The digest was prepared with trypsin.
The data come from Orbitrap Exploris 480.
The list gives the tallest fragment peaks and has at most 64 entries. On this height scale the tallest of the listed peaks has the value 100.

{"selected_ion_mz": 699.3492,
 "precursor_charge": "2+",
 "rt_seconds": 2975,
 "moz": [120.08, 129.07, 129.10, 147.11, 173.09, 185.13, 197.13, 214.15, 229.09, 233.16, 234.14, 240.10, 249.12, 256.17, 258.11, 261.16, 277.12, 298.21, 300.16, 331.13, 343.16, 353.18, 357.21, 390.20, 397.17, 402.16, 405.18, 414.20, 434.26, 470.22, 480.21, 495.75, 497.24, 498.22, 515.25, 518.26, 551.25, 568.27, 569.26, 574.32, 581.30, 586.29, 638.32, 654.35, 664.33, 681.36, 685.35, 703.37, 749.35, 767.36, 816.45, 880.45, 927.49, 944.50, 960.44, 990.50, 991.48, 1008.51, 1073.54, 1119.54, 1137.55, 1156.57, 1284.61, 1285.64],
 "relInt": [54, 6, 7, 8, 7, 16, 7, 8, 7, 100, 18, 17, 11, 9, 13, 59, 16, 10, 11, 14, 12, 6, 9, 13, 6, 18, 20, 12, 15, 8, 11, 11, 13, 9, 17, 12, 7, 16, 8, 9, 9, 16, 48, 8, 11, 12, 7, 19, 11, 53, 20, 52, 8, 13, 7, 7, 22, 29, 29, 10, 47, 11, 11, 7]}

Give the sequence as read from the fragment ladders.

The 2+ precursor at m/z 699.3492 corresponds to a neutral mass of 1396.684 Da.

The y series is read from the C-terminus and starts from water plus a proton (19.018):
y1 147.11: +128.09 = K
y2 234.14: +87.03 = S
y4 434.26: +200.12 = a mass that would fit L/I + S, or T + V
y5 581.30: +147.04 = M(+15.99)
y6 638.32: +57.02 = G
y7 767.36: +129.04 = E
y8 880.45: +113.09 = L/I
y9 1008.51: +128.06 = Q
y10 1137.55: +129.04 = E
y11 1284.61: +147.06 = F
From the end of the y ladder to the whole peptide (MH+): 113.08 = L/I

The b ions, taken from the N-terminus, build up from a proton (1.007):
b2 261.16: +260.15 = a mass that would fit F + L/I
b3 390.20: +129.04 = E
b4 518.26: +128.06 = Q

Putting the steps together: LFEQLEGM(ox)<gap 200.12>SK. This is not a full sequence. Each L may be isoleucine.

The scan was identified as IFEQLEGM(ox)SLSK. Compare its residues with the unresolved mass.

- SL: calculated 200.116, observed 200.12
Its calculated mass is 1396.691 Da, and the precursor gives 1396.684.

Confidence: 99%
Annotation: 120.08 [Imm-F]; 129.10 [y1-H2O]; 147.11 [y1]; 233.16 [a2]; 234.14 [y2]; 240.10 [int. EQ-H2O]; 249.12 [int. FE-CO]; 258.11 [int. EQ]; 261.16 [b2]; 277.12 [int. FE]; 300.16 [int. LEG]; 390.20 [b3]; 405.18 [int. FEQ]; 434.26 [y4]; 495.75 [y9-H2O++]; 518.26 [b4]; 574.32 [y6-CH4SO]; 581.30 [y5]; 638.32 [y6]; 749.35 [y7-H2O]; 767.36 [y7]; 816.45 [y8-CH4SO]; 880.45 [y8]; 944.50 [y9-CH4SO]; 990.50 [y9-H2O]; 991.48 [y9-NH3]; 1008.51 [y9]; 1073.54 [y10-CH4SO]; 1119.54 [y10-H2O]; 1137.55 [y10]; 1284.61 [y11]